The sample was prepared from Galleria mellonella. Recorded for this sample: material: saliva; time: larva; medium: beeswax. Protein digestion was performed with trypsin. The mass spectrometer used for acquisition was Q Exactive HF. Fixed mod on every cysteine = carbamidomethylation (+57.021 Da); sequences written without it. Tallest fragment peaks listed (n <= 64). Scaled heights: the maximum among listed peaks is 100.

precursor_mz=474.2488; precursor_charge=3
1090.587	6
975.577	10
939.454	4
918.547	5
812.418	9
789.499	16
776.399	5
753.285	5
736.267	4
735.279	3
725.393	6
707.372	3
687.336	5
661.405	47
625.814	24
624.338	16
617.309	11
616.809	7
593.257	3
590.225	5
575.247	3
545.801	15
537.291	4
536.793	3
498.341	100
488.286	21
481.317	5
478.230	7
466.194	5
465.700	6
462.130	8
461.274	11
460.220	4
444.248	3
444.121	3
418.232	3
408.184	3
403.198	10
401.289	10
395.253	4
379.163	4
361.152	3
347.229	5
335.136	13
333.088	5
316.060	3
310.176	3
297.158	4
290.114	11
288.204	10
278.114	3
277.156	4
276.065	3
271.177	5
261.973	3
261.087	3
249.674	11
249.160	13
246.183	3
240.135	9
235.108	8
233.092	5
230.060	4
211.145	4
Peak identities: 288.204: y2 +LR, 401.289: y3 +I, 498.341: y4 +P, 249.674: y4++, 661.405: y5 +Y, 789.499: y6 +K, 395.253: y6++, 918.547: y7 +E, 488.286: y8++ +G, 1090.587: y9 +N(deam), 545.801: y9++, 625.814: y10++ +C, 271.177: y2-NH3, 481.317: y4-NH3, 536.793: y9-H2O++, 537.291: y9-NH3++, 616.809: y10-H2O++, 211.145: PI internal, 276.065: CN(deam) internal, 333.088: CN(deam)G internal, 462.130: CN(deam)GE internal, 478.230: GEKY internal
Proposed peptides: {"GLCN(deam)GEKYPILR": "99%"}
PTMs: deamidation on N4 | Chemical formula: C62H101N17O19S | Monoisotopic mass: 1419.7180 Da | Precursor error: +4.6 ppm | Bond coverage: 9 of 11 | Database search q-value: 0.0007 | Order not fixed by the main ion series: G1-L2, L11-R12